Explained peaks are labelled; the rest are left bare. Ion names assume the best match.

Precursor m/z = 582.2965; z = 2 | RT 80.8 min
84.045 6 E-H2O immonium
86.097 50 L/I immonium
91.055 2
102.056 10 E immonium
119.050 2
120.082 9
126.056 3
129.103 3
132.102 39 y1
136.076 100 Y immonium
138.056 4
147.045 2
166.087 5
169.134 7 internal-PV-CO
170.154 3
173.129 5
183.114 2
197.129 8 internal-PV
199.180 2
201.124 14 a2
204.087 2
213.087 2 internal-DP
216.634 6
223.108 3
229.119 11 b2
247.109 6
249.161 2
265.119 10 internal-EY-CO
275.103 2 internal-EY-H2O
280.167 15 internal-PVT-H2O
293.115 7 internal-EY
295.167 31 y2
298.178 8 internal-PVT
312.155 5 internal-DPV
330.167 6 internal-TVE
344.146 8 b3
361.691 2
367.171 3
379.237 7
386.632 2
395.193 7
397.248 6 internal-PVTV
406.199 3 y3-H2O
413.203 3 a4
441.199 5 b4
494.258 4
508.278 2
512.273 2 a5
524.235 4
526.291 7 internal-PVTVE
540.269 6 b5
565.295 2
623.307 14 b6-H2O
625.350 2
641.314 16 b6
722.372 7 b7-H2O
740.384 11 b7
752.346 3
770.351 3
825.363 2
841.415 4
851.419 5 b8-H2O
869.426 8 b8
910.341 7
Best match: VEDPVTVEYI, firm
Modified residues: none
Calculated mass: 1162.5758 Da
Share of listed intensity explained: 79%
Bond coverage: 8 of 9
Precursor neutral mass: 1162.578 Da

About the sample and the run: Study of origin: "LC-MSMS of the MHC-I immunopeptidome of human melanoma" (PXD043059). The sample was obtained from Homo sapiens. No protease digestion was performed before the peptides were measured. Acquisition was done on orbitrap.